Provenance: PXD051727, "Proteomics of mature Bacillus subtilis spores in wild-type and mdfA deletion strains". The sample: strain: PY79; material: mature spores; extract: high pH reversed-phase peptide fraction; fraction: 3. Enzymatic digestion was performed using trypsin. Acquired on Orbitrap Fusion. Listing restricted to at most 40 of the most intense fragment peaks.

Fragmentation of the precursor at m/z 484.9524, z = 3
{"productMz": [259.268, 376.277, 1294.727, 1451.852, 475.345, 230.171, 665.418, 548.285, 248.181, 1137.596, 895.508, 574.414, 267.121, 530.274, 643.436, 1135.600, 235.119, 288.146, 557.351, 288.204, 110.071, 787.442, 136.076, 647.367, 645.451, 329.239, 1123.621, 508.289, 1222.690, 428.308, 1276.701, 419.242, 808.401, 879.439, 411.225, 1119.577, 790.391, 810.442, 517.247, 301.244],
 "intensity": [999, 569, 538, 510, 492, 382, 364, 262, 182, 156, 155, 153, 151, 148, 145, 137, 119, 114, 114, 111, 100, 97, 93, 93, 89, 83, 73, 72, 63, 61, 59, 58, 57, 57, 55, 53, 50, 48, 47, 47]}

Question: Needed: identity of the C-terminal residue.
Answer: Lysine, i.e. K.

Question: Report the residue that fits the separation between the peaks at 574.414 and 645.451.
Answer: Here the gap is 71.037, a match for alanine (A) with its residue mass of 71.037.

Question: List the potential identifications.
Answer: HPALEPYAVVK[+229.1629] (very high)

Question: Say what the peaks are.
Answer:
m/z 376.277: y1
m/z 475.345: y2
m/z 230.171: tag ion
m/z 548.285: b5
m/z 574.414: y3
m/z 530.274: b5-18
m/z 235.119: b2
m/z 288.146: b3-18
m/z 110.071: immonium H
m/z 136.076: immonium Y
m/z 645.451: y4
m/z 419.242: b4
m/z 808.401: b7
m/z 879.439: b8
m/z 411.225: internal PALE
m/z 790.391: b7-18

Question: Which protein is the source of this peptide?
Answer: Probable metallophosphoesterase YsnB (ysnB, P94559), residues 42 to 52.

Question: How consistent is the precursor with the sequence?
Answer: theoretical_mz=484.9519; error=+1.0 ppm.

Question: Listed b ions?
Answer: b2, b4, b5, b7 and b8.